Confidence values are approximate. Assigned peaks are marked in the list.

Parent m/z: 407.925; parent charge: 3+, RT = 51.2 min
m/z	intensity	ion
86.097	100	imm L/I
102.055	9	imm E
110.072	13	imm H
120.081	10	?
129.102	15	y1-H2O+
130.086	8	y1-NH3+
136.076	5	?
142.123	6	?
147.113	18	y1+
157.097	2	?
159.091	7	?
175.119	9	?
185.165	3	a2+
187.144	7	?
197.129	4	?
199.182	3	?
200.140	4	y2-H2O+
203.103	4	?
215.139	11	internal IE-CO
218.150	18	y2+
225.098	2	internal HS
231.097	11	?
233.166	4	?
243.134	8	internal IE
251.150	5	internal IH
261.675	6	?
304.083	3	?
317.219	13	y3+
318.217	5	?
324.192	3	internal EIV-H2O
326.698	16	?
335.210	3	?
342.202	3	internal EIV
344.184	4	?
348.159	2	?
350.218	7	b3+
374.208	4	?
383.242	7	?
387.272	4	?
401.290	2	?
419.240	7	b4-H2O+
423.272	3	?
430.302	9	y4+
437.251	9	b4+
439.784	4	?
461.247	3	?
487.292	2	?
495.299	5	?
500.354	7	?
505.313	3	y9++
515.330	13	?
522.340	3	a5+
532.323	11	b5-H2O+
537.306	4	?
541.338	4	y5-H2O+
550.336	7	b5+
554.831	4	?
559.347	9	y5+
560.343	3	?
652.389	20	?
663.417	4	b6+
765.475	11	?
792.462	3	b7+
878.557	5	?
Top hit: VIHSLIEIVAK [secure, 99%]
Elemental formula: C57H100N14O15
Calculated monoisotopic mass: 1220.7493 Da
Share of listed intensity explained: 59%
Bond coverage: 9 of 10
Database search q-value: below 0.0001
Precursor neutral mass: 1220.753 Da
Order not shown by the fragments: V1-I2

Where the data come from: Species: Maribacter sp. MAR_2009_72. Sample conditions: strain: MAR_2009_72 (DSM 29384); material: cells; medium: HaHa_100V with 0.3 g/L casamino acids; treatment: galactose; dose: 2 g/L; time: harvest at OD600 0.25. enzyme=trypsin. Acquisition details: instrument Q Exactive HF, fragmentation HCD.